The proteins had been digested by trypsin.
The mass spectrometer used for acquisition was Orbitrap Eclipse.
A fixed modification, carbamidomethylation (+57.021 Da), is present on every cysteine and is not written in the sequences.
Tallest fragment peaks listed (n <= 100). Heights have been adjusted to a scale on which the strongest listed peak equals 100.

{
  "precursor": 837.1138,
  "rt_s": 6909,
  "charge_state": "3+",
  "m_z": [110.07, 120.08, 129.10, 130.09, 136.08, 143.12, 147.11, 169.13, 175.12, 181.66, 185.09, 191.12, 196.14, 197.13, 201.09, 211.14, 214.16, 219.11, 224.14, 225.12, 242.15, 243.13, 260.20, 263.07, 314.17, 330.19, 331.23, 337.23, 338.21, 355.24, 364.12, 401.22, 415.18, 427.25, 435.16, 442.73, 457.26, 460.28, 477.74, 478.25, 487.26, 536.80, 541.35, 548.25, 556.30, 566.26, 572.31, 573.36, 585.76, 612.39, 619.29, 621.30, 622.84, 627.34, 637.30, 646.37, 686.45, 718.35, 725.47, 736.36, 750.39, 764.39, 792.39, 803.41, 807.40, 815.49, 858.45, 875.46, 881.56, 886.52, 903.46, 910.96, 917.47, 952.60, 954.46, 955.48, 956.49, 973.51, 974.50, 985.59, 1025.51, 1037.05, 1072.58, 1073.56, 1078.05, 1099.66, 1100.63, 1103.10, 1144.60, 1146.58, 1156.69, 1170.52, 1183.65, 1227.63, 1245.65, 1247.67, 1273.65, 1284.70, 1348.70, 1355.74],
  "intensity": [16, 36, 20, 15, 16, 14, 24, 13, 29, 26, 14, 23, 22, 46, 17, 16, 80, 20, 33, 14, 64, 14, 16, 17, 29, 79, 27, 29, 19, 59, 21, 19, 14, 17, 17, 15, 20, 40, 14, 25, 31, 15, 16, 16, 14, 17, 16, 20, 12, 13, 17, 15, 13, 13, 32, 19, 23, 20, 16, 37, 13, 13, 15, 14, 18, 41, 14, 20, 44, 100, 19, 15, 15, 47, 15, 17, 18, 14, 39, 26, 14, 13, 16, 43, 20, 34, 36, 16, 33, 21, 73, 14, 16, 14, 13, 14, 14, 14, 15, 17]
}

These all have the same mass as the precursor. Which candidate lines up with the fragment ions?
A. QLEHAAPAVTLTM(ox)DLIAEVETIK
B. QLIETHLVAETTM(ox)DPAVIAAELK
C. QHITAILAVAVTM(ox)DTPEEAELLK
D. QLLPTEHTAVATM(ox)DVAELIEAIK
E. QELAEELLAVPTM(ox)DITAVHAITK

Result: D, QLLPTEHTAVATM(ox)DVAELIEAIK. b and y ions with a match: 4 for A, 6 for B, 3 for C, 15 for D and 1 for E.

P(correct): 99%
Peak labels: {"110.07": "imm(H)", "129.10": "y1-H2O", "130.09": "y1-NH3", "147.11": "y1", "201.09": "int. AE", "211.14": "int. LP", "214.16": "a2", "224.14": "b2-H2O", "225.12": "b2-NH3", "242.15": "b2", "243.13": "int. EL", "260.20": "y2", "263.07": "int. M(ox)D", "314.17": "int. AEL", "331.23": "y3", "337.23": "b3-H2O", "338.21": "b3-NH3", "355.24": "b3", "364.12": "int. TM(ox)D", "401.22": "b7-H2O^2+", "415.18": "int. DVAE", "427.25": "int. AELI", "435.16": "int. ATM(ox)D", "460.28": "y4", "487.26": "b9-H2O^2+", "536.80": "b10-H2O^2+", "566.26": "int. PTEHT", "572.31": "b11-H2O^2+", "573.36": "y5", "622.84": "b12-H2O^2+", "637.30": "int. PTEHTA", "686.45": "y6", "803.41": "b15-H2O^2+", "815.49": "y7", "886.52": "y8", "903.46": "b8-NH3", "973.51": "b9-H2O", "974.50": "b9-NH3", "985.59": "y9", "1072.58": "b10-H2O", "1073.56": "b10-NH3", "1078.05": "y20^2+", "1100.63": "y10", "1144.60": "b11-NH3", "1183.65": "y11-CH4SO", "1245.65": "b12-NH3", "1247.67": "y11", "1284.70": "y12-CH4SO", "1348.70": "y12", "1355.74": "y13-CH4SO"}